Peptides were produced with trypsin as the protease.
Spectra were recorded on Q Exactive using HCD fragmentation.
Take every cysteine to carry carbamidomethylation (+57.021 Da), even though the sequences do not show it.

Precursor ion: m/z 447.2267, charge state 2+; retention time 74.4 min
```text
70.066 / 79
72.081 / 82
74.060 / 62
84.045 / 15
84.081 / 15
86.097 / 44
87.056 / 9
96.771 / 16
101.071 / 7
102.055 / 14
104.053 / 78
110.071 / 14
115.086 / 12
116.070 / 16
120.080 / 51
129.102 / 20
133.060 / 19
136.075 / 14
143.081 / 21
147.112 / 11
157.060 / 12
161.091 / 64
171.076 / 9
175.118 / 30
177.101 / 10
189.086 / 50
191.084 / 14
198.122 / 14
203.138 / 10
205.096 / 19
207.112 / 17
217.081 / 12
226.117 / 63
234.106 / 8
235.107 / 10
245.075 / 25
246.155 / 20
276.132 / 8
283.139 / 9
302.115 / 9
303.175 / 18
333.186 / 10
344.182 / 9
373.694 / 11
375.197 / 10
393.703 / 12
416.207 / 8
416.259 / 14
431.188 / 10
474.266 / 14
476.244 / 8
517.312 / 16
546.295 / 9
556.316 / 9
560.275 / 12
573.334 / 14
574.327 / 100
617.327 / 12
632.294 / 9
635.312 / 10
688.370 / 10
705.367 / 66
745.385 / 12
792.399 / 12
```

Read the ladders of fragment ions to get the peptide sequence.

Precursor m/z 447.2267, charge 2+, neutral mass 892.439 Da.

With water plus a proton (19.018) as the starting point, the y ladder from the C-terminus reads:
y1 175.118: +156.100 = R
y2 246.155: +71.037 = A
y3 303.175: +57.020 = G
y4 416.259: +113.084 = L/I
y6 574.327: +158.068 = a gap, perhaps A + S, or G + T
y7 705.367: +131.040 = M
y8 792.399: +87.032 = S
Delta (MH+ - last y): 101.05 = T

Result: TSM<158.068>LGAR, incomplete where a mass is shown. L is written for L/I.

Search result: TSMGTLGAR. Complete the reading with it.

158.068 = GT (calculated 158.069)
Total: 892.444 Da calculated, 892.439 Da from the precursor.

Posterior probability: 99%
Marked peaks: 175.118 y(1); 246.155 y(2); 303.175 y(3); 416.259 y(4); 574.327 y(6); 705.367 y(7); 792.399 y(8); 189.086 b(2); 556.316 y(6)-H2O; 344.182 y(7)-H2O^2+; 171.076 b(2)-H2O; 302.115 b(3)-H2O; 74.060 a(1); 161.091 a(2); 86.097 Imm-L/I; 104.053 Imm-M